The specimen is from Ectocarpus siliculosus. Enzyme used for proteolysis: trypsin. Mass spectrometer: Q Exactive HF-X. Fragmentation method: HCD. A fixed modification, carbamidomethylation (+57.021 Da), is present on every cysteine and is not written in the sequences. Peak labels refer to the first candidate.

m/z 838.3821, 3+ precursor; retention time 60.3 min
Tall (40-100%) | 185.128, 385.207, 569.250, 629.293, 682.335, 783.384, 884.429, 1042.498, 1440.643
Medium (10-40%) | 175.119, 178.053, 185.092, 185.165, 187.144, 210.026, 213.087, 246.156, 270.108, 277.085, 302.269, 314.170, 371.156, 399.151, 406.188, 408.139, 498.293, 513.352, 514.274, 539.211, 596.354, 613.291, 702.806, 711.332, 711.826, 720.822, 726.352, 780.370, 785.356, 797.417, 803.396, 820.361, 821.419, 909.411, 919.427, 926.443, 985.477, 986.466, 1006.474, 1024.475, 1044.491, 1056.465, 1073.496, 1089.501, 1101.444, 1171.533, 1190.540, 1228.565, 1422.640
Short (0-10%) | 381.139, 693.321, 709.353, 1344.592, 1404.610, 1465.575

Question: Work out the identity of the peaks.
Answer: 1042.50 -> y9; 569.25 -> y4; 884.43 -> y7; 783.38 -> y6; 1440.64 -> y13; 185.13 -> b2; 385.21 -> b4; 682.34 -> y5; 314.17 -> b3; 1228.57 -> y11; 720.82 -> y13++; 406.19 -> y3; 213.09 -> PD internal; 985.48 -> y8; 399.15 -> PDGE internal; 1422.64 -> y13-H2O; 175.12 -> y1; 270.11 -> PDG internal; 711.83 -> y13-H2O++; 797.42 -> b8; 498.29 -> b5; 1073.50 -> b10; 1056.47 -> b10-NH3; 185.09 -> PD-CO internal; 246.16 -> y2; 1171.53 -> y10; 277.09 -> EM(+15.99) internal; 709.35 -> b7-NH3

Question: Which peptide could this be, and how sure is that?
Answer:
#1 AIEALNNAEM(+15.99)PDGEGTTTLYCAR (confidence 99%)